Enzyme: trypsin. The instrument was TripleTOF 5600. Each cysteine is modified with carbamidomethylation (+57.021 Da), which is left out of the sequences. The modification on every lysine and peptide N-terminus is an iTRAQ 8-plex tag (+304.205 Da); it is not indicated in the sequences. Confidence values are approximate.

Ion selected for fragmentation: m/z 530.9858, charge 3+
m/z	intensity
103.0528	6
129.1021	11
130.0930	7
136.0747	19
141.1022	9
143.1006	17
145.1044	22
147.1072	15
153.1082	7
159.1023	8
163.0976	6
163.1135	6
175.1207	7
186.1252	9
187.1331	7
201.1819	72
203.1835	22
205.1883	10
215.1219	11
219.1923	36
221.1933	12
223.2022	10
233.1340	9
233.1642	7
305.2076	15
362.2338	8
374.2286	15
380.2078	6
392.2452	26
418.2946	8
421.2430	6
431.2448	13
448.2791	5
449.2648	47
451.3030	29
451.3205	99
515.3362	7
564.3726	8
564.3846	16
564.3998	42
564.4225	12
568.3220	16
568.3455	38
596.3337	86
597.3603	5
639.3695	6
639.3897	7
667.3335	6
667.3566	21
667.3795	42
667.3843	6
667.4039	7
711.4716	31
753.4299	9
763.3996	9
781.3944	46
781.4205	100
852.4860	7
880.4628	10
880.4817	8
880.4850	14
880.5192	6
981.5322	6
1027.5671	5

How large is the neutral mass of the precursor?
By the relation M = (m/z − 1.00728) × 3, M is 1589.936 Da.

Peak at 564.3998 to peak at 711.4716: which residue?
Gap 147.0718: phenylalanine (F), residue mass 147.0684.

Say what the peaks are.
b1	392.2452
b2	449.2648
y1	451.3205
y2	564.3998
a3	568.3455
b3	596.3337
b4	667.3795
y3	711.4716
b5-H2O	763.3996
b5	781.4205
a6	852.4860
b6	880.4817
b7	1027.5671

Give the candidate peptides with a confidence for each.
1. SGFANVFIK, probability 99%

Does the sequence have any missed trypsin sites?
No missed cleavages.

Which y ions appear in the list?
y1, y2 and y3.

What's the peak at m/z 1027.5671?
m/z 1027.5671 is assigned as b7, that is, the first 7 residues (SGFANVF), charge 1+.